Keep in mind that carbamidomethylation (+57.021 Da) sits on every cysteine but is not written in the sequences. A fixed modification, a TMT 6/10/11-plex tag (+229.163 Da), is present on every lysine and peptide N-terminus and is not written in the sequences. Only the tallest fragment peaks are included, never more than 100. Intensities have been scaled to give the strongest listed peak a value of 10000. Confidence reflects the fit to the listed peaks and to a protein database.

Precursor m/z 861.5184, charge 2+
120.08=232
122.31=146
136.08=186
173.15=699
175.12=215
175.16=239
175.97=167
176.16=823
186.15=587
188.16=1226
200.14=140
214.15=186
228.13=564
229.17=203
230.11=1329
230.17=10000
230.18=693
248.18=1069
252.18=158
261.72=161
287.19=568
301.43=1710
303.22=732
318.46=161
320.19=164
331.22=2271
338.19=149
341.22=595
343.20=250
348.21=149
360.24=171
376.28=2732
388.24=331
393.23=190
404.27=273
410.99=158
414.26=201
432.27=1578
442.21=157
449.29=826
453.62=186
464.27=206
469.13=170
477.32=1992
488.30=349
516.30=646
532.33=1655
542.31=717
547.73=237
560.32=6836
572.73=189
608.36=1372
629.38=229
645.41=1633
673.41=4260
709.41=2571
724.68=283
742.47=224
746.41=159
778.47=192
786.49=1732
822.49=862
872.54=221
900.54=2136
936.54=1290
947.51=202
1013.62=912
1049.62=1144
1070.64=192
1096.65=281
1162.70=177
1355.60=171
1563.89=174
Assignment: TTQIINITMTK (0.99)
Modified residues: only the fixed ones
Chemical formula: C70[13C]8H138N16[15N]2O22S
Theoretical neutral mass: 1721.0163 Da
Precursor mass error: +3.5 ppm
Explained intensity: 76%
Bonds covered: 10 of 10
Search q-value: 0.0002
Protein's organism: Mus musculus
Measured neutral mass: 1721.022 Da
Residues the ladder does not order: none
Matched peaks: 200.14 = int. IN-CO, 228.13 = int. IN, 230.11 = int. TQ, 230.17 = intact tag, 303.22 = a_1, 331.22 = b_1, 341.22 = int. IIN, 343.20 = int. TQI, 376.28 = y_1, 404.27 = a_2, 414.26 = b_2-H2O, 432.27 = b_2, 477.32 = y_2, 532.33 = a_3, 542.31 = b_3-H2O, 560.32 = b_3, 608.36 = y_3, 645.41 = a_4, 673.41 = b_4, 709.41 = y_4, 786.49 = b_5, 822.49 = y_5, 872.54 = a_6, 900.54 = b_6, 936.54 = y_6, 1013.62 = b_7, 1049.62 = y_7, 1096.65 = b_8-H2O, 1162.70 = y_8

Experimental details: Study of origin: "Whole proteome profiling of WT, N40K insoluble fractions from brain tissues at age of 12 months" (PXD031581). Species of origin: Mus musculus. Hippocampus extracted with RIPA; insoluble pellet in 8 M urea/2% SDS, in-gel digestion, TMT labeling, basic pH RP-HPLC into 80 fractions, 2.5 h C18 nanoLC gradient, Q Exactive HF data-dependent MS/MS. Conditions of this sample: run type: fraction series; material: hippocampus; time: 12 months of age; extract: RIPA-insoluble fraction (8 M urea, 2% SDS); tmt mix: wild type and N40K transgenic; fraction: 28. enzyme=trypsin. Recorded with HCD fragmentation (instrument: Q Exactive HF).